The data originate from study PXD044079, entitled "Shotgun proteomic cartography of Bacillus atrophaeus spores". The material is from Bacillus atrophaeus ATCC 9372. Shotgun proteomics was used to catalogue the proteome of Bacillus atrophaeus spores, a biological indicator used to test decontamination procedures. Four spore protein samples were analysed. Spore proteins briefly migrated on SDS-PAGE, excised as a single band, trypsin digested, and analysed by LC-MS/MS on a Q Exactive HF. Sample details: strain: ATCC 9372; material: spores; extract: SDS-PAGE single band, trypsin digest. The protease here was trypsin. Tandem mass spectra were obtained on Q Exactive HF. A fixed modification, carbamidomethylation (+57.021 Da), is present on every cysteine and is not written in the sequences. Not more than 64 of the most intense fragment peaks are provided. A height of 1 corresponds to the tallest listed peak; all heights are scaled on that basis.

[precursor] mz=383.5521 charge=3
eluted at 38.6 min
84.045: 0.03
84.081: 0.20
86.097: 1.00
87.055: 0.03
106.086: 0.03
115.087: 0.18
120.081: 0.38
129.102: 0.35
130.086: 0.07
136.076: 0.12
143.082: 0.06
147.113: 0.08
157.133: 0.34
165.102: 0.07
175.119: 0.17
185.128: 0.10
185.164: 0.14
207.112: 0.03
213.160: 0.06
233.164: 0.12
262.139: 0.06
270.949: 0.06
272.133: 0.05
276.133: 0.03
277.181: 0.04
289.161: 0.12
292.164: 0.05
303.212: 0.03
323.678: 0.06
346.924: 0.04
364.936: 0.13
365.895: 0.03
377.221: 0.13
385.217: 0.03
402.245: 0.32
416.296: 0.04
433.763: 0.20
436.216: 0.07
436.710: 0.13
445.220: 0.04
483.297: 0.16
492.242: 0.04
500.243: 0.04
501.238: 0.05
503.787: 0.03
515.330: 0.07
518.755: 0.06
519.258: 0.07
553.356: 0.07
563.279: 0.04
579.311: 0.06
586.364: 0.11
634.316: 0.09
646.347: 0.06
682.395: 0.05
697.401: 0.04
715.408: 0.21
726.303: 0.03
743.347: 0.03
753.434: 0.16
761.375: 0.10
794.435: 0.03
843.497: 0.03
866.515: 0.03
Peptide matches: {"AAYKEAILNR": 0.99}
Mods: none | Calculated mass: 1147.6350 Da | Precursor error: -0.4 ppm | Bond coverage: 8 of 9 | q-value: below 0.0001 | Source protein: PTS fructose transporter subunit IIA (BATR1942_04965, A0ABM5LVH5) | Location: 42-51 | Order not shown by the fragments: none
Matched peaks:
- 86.10: immonium L/I
- 402.25: y3
- 715.41: y6
- 84.08: immonium K-17
- 115.09: a2
- 175.12: y1
- 136.08: immonium Y
- 289.16: y2
- 586.36: y5
- 634.32: b6
- 515.33: y4
- 143.08: b2
- 272.13: y2-17
- 563.28: b5
- 697.40: y6-18
- 492.24: int AYKE
- 84.05: immonium E-18
- 385.22: y3-17
- 843.50: y7
- 87.06: immonium N
- 503.79: y8^2
Likely co-fragmented peptide: AIVLAEHLKR/3 at m/z 383.91, with b2 185.13, y2 303.21, y3 416.30, y4 553.36, y5 682.40, y6 753.43, y7 866.52